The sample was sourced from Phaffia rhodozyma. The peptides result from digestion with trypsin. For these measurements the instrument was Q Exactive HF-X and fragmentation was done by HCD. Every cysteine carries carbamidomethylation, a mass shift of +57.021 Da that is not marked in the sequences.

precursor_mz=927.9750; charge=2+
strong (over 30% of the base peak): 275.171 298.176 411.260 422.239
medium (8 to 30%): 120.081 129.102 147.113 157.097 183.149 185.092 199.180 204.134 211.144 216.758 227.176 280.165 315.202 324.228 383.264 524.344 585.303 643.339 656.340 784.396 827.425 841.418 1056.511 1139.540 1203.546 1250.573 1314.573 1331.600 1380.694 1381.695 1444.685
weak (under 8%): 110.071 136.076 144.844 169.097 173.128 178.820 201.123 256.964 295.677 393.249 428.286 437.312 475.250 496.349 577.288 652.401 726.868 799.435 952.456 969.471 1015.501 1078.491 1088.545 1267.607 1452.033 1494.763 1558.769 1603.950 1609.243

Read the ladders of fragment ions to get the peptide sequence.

Given a precursor m/z of 927.9750 and a charge of 2+, the neutral mass equals 1853.935 Da.

From the C-terminus, the y series, with water plus one proton (19.018) as its origin:
y1 147.113: +128.095 = K
y2 204.134: +57.021 = G
y3 275.171: +71.037 = A
y4 422.239: +147.068 = F
y5 585.303: +163.064 = Y
y6 656.340: +71.037 = A
y? 784.396: +128.056 = a gap consistent with Q, or A + G
y? 841.418: +57.022 = G
y? 969.471: +128.053 = Q
y? 1056.511: +87.040 = S
y? 1203.546: +147.035 = M(+15.99)
y? 1331.600: +128.054 = Q
y? 1444.685: +113.085 = L/I
Going from the last y ion to the whole peptide (MH+): 410.26 = residues not identified by this step

b series, N-terminal residue first, counted from a proton (1.007):
b2 185.092: +184.085 = a gap consistent with P + S
b3 298.176: +113.084 = L/I
b4 411.260: +113.084 = L/I
b5 524.344: +113.084 = L/I
b6 652.401: +128.057 = Q
b7 799.435: +147.034 = M(+15.99)

Sequence with mass gaps: {184.085}LLLQM(ox)SQG{128.056}AYFAGK. Leu and Ile weigh the same, so both are written L.

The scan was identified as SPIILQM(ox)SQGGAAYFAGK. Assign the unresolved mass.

184.085: SP, 184.085 by calculation
128.056: GA, 128.059 by calculation
The whole peptide comes to 1853.935 Da, against 1853.935 measured.

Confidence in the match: 0.99
Assigned peaks:
F immonium	120.081
y1-H2O+	129.102
Y immonium	136.076
y1+	147.113
a2+	157.097
internal PI-CO	183.149
b2+	185.092
internal II-CO	199.180
y2+	204.134
internal PI	211.144
internal II	227.176
y3+	275.171
b3-H2O+	280.165
b3+	298.176
internal PII	324.228
a4+	383.264
b4-H2O+	393.249
b4+	411.260
y4+	422.239
internal PIIL	437.312
a5+	496.349
b5+	524.344
y5+	585.303
b6+	652.401
y6+	656.340
y8+	784.396
b7+	799.435
y16-NH3++	827.425
y9+	841.418
y10-NH3+	952.456
y10+	969.471
y11+	1056.511
y12-CH4SO+	1139.540
y12+	1203.546
y13-CH4SO+	1267.607
y13-NH3+	1314.573
y13+	1331.600
y14-CH4SO+	1380.694
y14-CH4SO+ isotope	1381.695
y14+	1444.685